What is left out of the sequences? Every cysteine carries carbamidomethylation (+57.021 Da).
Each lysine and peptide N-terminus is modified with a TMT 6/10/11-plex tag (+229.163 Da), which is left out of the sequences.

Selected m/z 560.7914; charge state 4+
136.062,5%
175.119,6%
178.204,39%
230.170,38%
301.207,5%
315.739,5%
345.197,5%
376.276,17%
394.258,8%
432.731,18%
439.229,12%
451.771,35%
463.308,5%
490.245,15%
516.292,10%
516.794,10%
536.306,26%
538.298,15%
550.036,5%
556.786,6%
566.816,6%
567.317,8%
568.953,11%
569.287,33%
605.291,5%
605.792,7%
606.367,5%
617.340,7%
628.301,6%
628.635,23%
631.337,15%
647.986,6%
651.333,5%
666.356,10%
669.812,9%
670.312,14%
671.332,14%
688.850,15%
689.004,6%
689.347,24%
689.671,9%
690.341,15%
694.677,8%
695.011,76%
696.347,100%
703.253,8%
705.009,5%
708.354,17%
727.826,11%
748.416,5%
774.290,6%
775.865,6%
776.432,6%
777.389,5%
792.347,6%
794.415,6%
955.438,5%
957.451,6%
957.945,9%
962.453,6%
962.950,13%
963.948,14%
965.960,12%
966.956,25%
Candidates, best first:
* AKEDETEDRGDCK, near certain, 99%
Chemical formula: C83[13C]12H157N22[15N]3O34S
Calculated mass: 2239.1359 Da
Mass error: +0.3 ppm
Share of listed intensity explained: 38%
Bond coverage: 11 of 12
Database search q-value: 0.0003
Peak identities:
136.062,5% <?>
175.119,6% <?>
178.204,39% <?>
230.170,38% <whole tag>
301.207,5% <b1>
315.739,5% <?>
345.197,5% <?>
376.276,17% <y1>
394.258,8% <b3++>
432.731,18% <y5++>
439.229,12% <?>
451.771,35% <b4++>
463.308,5% <?>
490.245,15% <y6++>
516.292,10% <b5++>
516.794,10% <b5++ iso1>
536.306,26% <y2>
538.298,15% <?>
550.036,5% <?>
556.786,6% <?>
566.816,6% <b6++>
567.317,8% <b6++ iso1>
568.953,11% <b11+++>
569.287,33% <?>
605.291,5% <y8++>
605.792,7% <y8++ iso1>
606.367,5% <?>
617.340,7% <?>
628.301,6% <?>
628.635,23% <?>
631.337,15% <b7++>
647.986,6% <?>
651.333,5% <y3>
666.356,10% <?>
669.812,9% <y9++>
670.312,14% <y9++ iso1>
671.332,14% <?>
688.850,15% <b8++>
689.004,6% <?>
689.347,24% <b8++ iso1>
689.671,9% <?>
690.341,15% <y4-H2O>
694.677,8% <?>
695.011,76% <?>
696.347,100% <?>
703.253,8% <?>
705.009,5% <?>
708.354,17% <y4>
727.826,11% <?>
748.416,5% <?>
774.290,6% <?>
775.865,6% <?>
776.432,6% <?>
777.389,5% <?>
792.347,6% <?>
794.415,6% <?>
955.438,5% <?>
957.451,6% <?>
957.945,9% <?>
962.453,6% <y6-NH3>
962.950,13% <?>
963.948,14% <?>
965.960,12% <?>
966.956,25% <?>

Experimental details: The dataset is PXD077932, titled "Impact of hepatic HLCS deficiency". The sample material stems from Mus musculus. Conditions of this sample: run type: fraction series; material: liver; genotype: Hlcs floxed; time: 24 h fasted; tmt mix: eGFP-injected control and iCre-injected Hlcs liver knockout; fraction: 18. The digest was prepared with trypsin. How were the spectra acquired? On Orbitrap Fusion Lumos, using HCD.